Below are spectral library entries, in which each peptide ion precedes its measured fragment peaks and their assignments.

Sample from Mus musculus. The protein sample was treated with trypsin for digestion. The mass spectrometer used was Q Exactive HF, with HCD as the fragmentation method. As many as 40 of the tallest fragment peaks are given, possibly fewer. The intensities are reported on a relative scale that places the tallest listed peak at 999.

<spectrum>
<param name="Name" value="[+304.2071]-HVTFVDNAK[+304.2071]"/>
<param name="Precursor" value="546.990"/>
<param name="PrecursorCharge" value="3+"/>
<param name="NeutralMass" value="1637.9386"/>
<moz>312.694 442.275 321.700 451.322 120.082 541.345 751.431 522.360 414.280 271.176 221.641 642.393 372.232 742.459 305.215 636.404 1327.791 624.382 386.229 741.959 230.171 221.130 741.456 1329.789 207.644 395.234 1325.782 734.405 299.686 219.150 388.289 249.125 175.120 381.237 110.072 1323.774 739.450 441.272 502.283 789.463</moz>
<intensity>999 998 622 454 375 268 262 241 228 226 217 189 184 183 178 171 156 153 149 137 132 131 125 124 123 120 109 96 96 91 89 84 82 77 72 72 71 64 62 59</intensity>
<ann>"b3-H2O++" "b1+" "b3++" "y1+" "imm(F)" "b2+" "y4+" "y2+" "a1+" "b2++" "b1++" "b3+" "" "" "tag ion" "y3+" "" "b3-H2O+" "b4-H2O++" "" "" "internal TF-CO" "" "" "" "b4++" "" "y4-NH3+" "" "" "" "internal TF" "" "" "imm(H)" "" "" "" "b6++" "b4+"</ann>
</spectrum>
Probability: 0.99

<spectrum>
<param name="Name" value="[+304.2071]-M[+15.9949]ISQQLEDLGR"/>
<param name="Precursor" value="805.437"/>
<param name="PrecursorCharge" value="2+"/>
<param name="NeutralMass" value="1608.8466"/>
<moz>345.226 773.437 1391.743 1390.746 1385.727 1389.736 1384.722 447.327 175.120 355.292 1201.643 230.171 1045.531 460.253 1373.721 1013.506 1421.190 1383.727 958.501 844.491 302.834 388.253 501.340 745.404 1316.697 971.484 452.253 1452.740 1158.620 158.093 215.115 305.215 1512.125 232.141 640.870 958.352 253.330 1313.501 551.680 1236.435</moz>
<intensity>999 985 513 475 314 248 241 195 191 167 157 146 138 138 133 129 114 87 84 80 79 66 66 59 58 57 52 51 51 49 48 48 47 46 46 45 45 44 44 44</intensity>
<ann>"y3+" "precursor-CH4SO++" "" "" "" "" "" "" "y1+" "" "b8-CH4SO+" "" "y9+" "y4+" "" "" "" "" "y8+" "b5-CH4SO+" "" "" "b2-CH4SO+" "" "" "" "b1+" "" "y10+" "y1-NH3+" "y2-NH3+" "tag ion" "" "y2+" "" "" "" "" "" ""</ann>
</spectrum>
Probability: 0.99

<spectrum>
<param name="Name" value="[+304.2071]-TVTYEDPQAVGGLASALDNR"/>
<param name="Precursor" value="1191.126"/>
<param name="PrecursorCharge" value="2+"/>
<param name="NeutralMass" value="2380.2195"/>
<moz>1368.730 289.163 1013.518 406.264 973.511 505.333 606.382 898.492 230.171 1351.706 175.120 272.137 769.446 305.216 487.323 1483.757 1143.619 477.339 362.238 741.454 588.314 1072.579 1408.731 404.192 1350.721 675.344 1420.225 1877.926 2226.107 1876.899 355.062 916.489 995.505 1420.326 1309.671 1326.715 588.371 297.157 355.073 1080.573</moz>
<intensity>999 588 380 281 169 164 143 118 109 96 90 86 81 73 68 59 58 51 48 48 47 47 47 37 28 26 25 24 23 22 22 22 22 21 21 20 19 19 19 19</intensity>
<ann>"y14+" "y2+" "b6+" "b1+" "y10+" "b2+" "b3+" "b5+" "" "y14-NH3+" "y1+" "y2-NH3+" "b4+" "tag ion" "b2-H2O+" "y15+" "y12+" "a2+" "" "a4+" "y5+" "y11+" "b10+" "y3+" "y14-H2O+" "y6+" "" "" "" "y18+" "" "y9+" "b6-H2O+" "" "b9+" "" "b3-H2O+" "internal PQA" "" ""</ann>
</spectrum>
Probability: 0.99

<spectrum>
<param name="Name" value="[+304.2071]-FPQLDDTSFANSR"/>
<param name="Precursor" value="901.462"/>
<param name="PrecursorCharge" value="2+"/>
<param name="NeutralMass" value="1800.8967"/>
<moz>782.383 452.284 1350.634 424.289 897.410 451.322 1646.792 305.215 1645.787 230.171 564.406 226.120 1640.775 1644.785 175.120 1125.523 1012.437 681.335 454.231 569.259 677.398 1628.769 1627.763 359.169 120.081 339.203 594.302 248.195 738.356 1572.749 1497.704 1333.606 677.491 447.233 1332.622 304.231 764.372 376.195 879.399 1020.537</moz>
<intensity>999 861 836 635 603 381 372 335 279 235 195 193 173 153 150 136 132 123 115 115 109 99 75 75 74 72 69 67 65 64 63 63 61 60 58 57 57 55 54 51</intensity>
<ann>"y7+" "b1+" "y12+" "a1+" "y8+" "" "" "tag ion" "" "" "" "internal PQ" "" "" "y1+" "y10+" "y9+" "y6+" "internal PQLD" "internal PQLDD" "b3+" "" "" "y3-NH3+" "imm(F)" "internal PQL" "y5+" "" "" "" "" "y12-NH3+" "" "y4+" "y12-H2O+" "" "y7-H2O+" "y3+" "y8-H2O+" "b6+"</ann>
</spectrum>
Probability: 0.99

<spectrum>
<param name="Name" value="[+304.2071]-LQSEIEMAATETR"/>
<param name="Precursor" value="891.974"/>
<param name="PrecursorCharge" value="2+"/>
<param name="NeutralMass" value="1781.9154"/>
<moz>1627.812 1626.809 1621.790 1625.804 175.120 276.168 762.437 1419.839 418.301 779.376 1021.502 1004.565 1347.629 1365.636 390.306 354.952 305.216 1237.577 1348.615 354.964 546.360 1135.606 233.181 486.291 954.495 158.093 908.418 118.853 1206.635 404.285 746.898 1622.918 734.967 1506.476 900.825 736.178 1550.754 466.544 1609.785 1209.014</moz>
<intensity>999 567 430 405 387 376 344 344 336 297 265 148 146 140 139 139 137 125 112 107 106 99 94 90 89 86 83 83 82 81 79 79 79 78 78 77 77 76 74 72</intensity>
<ann>"" "" "" "" "y1+" "y2+" "b4+" "" "b1+" "y7+" "y9+" "b6+" "y12-H2O+" "y12+" "a1+" "" "tag ion" "y11+" "y12-NH3+" "" "b2+" "b7+" "" "" "" "y1-NH3+" "y8+" "" "b8+" "" "" "" "" "" "" "" "" "" "" ""</ann>
</spectrum>
Probability: 0.99